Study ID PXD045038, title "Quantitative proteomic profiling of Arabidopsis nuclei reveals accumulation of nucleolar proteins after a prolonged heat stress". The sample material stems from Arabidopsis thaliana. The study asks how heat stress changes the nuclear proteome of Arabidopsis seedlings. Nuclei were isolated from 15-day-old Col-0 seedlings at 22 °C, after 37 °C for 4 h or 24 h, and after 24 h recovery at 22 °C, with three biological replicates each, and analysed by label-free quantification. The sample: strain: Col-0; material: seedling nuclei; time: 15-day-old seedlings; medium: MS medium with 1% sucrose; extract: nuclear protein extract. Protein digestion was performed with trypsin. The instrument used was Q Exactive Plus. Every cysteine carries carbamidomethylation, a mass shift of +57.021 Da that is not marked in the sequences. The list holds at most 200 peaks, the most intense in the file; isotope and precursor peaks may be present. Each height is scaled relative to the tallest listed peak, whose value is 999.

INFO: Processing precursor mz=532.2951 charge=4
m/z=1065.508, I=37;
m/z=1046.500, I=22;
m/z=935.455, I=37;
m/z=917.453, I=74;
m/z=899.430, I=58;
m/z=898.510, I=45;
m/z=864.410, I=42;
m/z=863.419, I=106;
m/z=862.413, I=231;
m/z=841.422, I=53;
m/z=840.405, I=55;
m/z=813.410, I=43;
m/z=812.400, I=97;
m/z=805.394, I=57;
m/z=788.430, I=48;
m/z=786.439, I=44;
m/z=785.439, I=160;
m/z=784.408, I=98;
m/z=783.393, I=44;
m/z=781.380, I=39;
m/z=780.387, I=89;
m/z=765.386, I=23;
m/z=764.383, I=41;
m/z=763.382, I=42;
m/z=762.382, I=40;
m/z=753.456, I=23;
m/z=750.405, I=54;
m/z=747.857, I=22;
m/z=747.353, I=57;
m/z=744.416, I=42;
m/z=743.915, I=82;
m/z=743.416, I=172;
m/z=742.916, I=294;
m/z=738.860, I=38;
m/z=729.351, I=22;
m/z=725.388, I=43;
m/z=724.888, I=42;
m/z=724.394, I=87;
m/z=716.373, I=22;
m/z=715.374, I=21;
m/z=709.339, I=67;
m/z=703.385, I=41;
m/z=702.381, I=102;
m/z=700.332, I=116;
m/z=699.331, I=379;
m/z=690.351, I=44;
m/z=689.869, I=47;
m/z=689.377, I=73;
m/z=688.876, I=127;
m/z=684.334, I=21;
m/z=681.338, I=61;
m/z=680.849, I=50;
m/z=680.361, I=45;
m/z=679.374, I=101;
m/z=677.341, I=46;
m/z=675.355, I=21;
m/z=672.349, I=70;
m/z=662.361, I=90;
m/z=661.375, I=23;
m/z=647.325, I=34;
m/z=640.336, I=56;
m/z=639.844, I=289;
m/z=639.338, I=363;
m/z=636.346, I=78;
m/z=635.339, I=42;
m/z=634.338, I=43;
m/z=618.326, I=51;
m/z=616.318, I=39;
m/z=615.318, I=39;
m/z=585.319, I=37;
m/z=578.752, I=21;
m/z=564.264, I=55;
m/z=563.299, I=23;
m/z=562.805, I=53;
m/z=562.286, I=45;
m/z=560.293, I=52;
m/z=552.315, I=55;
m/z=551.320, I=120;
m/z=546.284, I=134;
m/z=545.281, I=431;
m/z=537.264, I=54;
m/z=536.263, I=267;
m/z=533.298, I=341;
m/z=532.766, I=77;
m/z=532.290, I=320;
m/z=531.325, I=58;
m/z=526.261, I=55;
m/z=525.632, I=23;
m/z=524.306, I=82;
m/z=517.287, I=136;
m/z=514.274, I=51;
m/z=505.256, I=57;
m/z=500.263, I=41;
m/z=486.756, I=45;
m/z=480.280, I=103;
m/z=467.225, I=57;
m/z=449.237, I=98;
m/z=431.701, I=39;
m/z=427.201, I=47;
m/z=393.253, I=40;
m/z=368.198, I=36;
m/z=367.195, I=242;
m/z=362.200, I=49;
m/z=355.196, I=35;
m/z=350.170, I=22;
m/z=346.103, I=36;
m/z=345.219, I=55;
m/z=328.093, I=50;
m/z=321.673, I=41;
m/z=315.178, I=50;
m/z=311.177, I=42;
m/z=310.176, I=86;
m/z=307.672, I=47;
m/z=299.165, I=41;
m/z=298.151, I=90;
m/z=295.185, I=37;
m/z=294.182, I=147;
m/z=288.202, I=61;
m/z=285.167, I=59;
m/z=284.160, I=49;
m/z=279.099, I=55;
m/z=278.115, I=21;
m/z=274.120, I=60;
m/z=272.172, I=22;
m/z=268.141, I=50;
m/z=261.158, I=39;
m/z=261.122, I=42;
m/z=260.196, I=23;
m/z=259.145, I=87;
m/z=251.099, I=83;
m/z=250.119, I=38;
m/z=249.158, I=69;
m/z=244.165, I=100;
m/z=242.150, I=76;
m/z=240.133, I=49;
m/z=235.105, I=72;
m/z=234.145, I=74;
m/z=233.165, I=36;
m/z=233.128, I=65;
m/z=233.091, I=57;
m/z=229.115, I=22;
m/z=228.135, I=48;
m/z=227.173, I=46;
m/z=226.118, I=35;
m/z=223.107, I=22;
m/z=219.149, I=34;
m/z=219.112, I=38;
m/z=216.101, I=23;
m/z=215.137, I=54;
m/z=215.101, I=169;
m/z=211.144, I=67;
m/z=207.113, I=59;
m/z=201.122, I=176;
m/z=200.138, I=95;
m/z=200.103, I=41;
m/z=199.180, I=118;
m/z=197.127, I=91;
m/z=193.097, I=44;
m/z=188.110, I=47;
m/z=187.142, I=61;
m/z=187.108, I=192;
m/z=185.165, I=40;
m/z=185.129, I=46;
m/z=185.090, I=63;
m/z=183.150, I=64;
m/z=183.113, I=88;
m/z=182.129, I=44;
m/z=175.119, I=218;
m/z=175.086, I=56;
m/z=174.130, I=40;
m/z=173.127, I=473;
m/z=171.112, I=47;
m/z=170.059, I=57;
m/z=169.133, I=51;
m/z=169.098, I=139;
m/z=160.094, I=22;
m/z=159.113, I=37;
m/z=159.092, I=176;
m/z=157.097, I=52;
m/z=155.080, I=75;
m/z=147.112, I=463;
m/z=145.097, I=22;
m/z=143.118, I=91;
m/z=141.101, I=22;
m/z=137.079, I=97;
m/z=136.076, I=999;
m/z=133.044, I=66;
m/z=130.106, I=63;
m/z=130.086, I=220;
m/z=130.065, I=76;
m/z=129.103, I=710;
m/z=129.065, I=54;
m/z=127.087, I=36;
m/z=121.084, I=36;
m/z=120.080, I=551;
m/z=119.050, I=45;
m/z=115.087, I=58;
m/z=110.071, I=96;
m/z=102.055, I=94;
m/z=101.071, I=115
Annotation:
mz,ion
147.112,y1 +K
310.176,y2 +Y
367.195,y3 +G
480.280,y4 +I
551.320,y5 +A
679.374,y6 +Q
750.405,y7 +A
742.916,y14++
285.167,b2 +QR
545.281,b4 +PY
321.673,b5++ +P
639.338,b11++
688.876,b12++ +V
724.394,b13++ +A
788.430,b14++ +Q
129.103,y1-H2O
130.086,y1-NH3
350.170,y3-NH3
662.361,y6-NH3
268.141,b2-NH3
680.361,b12-NH3++
715.374,b13-H2O++
101.071,a1
517.287,a4
532.290,p++++
242.150,int AIG
514.274,int RPYP
636.346,int PGRPID
136.076,immonium Y
130.106,y1-H2O isotope
137.079,immonium Y isotope
311.177,y2 isotope
368.198,y3 isotope
546.284,b4 isotope
639.844,b11++ isotope
689.377,b12++ isotope
743.416,y14++ isotope
743.915,y14++ 2nd isotope
744.416,y14++ 3rd isotope
Rank 1: QRPYPPGRPIDVAQAIGYK
Posterior probability: 99%
Mods: none; Mass error: +3.8 ppm; Share of listed intensity explained: 37%; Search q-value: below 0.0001; Measured neutral mass: 2125.151 Da; Residues the ladder does not order: Q1-R2, P3-Y4, P6-D11